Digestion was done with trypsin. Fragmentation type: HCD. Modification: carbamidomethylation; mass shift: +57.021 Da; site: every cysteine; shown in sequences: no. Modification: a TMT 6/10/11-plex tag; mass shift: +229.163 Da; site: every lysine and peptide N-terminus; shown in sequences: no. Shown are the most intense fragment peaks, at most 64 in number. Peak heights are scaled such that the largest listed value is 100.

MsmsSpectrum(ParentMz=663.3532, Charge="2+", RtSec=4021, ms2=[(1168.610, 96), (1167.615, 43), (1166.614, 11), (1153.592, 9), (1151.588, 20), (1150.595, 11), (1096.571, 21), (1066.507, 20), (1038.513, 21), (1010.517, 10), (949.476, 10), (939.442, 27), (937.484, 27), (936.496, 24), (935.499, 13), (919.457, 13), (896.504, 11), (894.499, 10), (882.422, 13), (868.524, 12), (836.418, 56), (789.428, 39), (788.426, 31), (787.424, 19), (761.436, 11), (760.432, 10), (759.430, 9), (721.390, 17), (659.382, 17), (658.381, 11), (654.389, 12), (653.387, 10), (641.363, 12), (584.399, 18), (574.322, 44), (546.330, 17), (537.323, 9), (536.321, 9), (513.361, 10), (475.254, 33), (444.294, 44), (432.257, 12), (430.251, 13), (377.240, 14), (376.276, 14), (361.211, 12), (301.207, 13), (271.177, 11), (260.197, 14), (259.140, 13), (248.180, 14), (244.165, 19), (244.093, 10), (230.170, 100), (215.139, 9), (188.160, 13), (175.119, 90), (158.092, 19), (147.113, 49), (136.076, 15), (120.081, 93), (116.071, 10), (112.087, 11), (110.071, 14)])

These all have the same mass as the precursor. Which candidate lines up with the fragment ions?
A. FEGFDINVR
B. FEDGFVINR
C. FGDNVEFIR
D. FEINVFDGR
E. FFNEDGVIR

E: FFNEDGVIR. In terms of matched b and y ions, the counts are 4 for A, 4 for B, 5 for C, 4 for D and 8 for E.

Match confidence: fairly high, 95%
Identified fragments: imm. R-NH3 = 112.087, imm. F = 120.081, y1-NH3 = 158.092, y1 = 175.119, whole tag = 230.170, y2-NH3 = 271.177, b1 = 377.240, y4 = 444.294, b5 = 882.422, b6 = 939.442, y8 = 949.476, a7 = 1010.517, b7 = 1038.513, b8 = 1151.588